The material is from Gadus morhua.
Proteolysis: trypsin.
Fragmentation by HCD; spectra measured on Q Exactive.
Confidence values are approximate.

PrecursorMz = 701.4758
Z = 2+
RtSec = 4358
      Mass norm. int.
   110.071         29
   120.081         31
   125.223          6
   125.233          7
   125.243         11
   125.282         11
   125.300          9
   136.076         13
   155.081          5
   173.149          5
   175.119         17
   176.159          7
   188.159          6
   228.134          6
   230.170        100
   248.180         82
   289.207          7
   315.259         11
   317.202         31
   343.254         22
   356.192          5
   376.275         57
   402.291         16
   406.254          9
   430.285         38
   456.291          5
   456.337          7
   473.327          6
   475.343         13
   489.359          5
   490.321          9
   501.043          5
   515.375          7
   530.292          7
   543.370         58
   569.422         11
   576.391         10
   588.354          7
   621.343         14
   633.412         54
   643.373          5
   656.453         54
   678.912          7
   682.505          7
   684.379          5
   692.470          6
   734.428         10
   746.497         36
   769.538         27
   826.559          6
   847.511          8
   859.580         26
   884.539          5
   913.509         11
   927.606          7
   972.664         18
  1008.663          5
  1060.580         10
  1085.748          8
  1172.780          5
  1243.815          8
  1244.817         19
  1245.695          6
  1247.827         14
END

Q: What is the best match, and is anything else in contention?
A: (+229.16)-SILLIGTVK(+229.16)
Conf.: 0.99

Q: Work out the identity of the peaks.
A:
230.170,tag ion
289.207,a1
317.202,b1
376.275,y1
402.291,a2
430.285,b2
475.343,y2
515.375,a3
543.370,b3
576.391,y3
633.412,y4
656.453,b4
692.470,prec-H2O²⁺
746.497,y5
769.538,b5
826.559,b6
859.580,y6
927.606,b7
972.664,y7
1008.663,b8-H2O
1085.748,y8

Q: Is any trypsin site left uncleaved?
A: It has none.

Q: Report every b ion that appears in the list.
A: b1, b2, b3, b4, b5, b6 and b7.